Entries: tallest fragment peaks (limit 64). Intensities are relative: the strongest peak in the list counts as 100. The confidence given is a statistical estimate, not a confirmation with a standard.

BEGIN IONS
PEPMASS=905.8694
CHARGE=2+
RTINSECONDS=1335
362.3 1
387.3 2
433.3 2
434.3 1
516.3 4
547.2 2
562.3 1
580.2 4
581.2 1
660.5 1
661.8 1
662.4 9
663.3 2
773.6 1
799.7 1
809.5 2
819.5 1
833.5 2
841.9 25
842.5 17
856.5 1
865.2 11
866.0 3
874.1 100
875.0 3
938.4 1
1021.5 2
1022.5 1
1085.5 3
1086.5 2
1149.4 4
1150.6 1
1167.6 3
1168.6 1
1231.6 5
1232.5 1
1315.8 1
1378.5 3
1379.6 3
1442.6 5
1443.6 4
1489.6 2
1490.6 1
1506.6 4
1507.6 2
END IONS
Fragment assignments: 580.2 -> y4, 1149.4 -> y8, 1378.5 -> y10 +ND, 362.3 -> b1 +(itraq8)-G, 662.4 -> b4 +AND, 809.5 -> b5 +F, 1231.6 -> b8 +M(ox)C(cam)D, 1489.6 -> b10-18, 581.2 -> y4 M+1, 663.3 -> b4 M+1, 1150.6 -> y8 M+1, 1232.5 -> b8 M+1
Call: (itraq8)-GANDFM(ox)C(cam)DEM(ox)ER
Match probability: 90%
Mods: an iTRAQ 8-plex tag on the N-terminus, oxidation on M6, carbamidomethylation on C7 and oxidation on M10
Elemental formula: C64[13C]7H111N20[15N]O28S3
Calculated mass: 1809.7275 Da
Precursor mass error: -1.8 ppm
Bonds covered: 5 of 11
Protein: T-complex protein 1 subunit alpha (Tcp1, P28480)
Protein positions: 379-390
Precursor neutral mass: 1809.724 Da
Residues whose order the peaks leave open: N3-D4, M6-D8, E9-R12

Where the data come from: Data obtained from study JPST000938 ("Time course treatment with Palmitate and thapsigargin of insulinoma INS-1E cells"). The sample was obtained from Rattus rattus. Conditions of this sample: material: INS-1E insulinoma cells; strain: INS-1E. Proteins were subjected to digestion with trypsin. The mass spectrometer used was LTQ Orbitrap Velos, with CID as the fragmentation method. MS2 resolution: low (0.5 m/z tolerance).